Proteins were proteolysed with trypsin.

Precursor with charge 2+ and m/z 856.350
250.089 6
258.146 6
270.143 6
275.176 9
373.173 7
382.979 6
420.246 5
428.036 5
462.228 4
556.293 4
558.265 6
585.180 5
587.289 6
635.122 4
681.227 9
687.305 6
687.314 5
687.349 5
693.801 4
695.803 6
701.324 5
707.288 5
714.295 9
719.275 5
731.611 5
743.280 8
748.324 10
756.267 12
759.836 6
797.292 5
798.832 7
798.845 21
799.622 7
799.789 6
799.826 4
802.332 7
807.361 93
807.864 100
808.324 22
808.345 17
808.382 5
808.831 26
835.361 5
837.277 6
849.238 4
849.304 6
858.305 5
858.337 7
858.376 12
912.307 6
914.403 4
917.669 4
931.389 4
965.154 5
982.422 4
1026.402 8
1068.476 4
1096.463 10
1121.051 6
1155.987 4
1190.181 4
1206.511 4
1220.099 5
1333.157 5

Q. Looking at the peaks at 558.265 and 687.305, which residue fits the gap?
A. A difference of 129.040 is observed; it matches glutamate (E), residue mass 129.043.

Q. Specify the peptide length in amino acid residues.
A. Length: 15 residues.

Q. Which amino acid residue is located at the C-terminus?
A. The residue is lysine (K).

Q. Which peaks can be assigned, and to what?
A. 258.146 = y2-NH3, 275.176 = y2, 373.173 = y3-NH3, 558.265 = b5, 587.289 = y5-H3PO4, 687.305 = b6, 701.324 = y7-H3PO4, 719.275 = b13++, 748.324 = y13++, 798.832 = y14++, 807.361 = parent-H3PO4++, 807.864 = parent-H3PO4++ isotope, 1096.463 = b11-H3PO4

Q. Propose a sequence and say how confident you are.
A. DTQRGEPEGGS(+79.97)QDQK [near certain, 98%]

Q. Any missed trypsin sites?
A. Total missed: 1 (after R4).

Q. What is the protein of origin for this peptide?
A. Mediator of DNA damage checkpoint protein 1 (MDC1, Q14676), residues 945 to 959.

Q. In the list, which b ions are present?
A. b5, b6 and b13.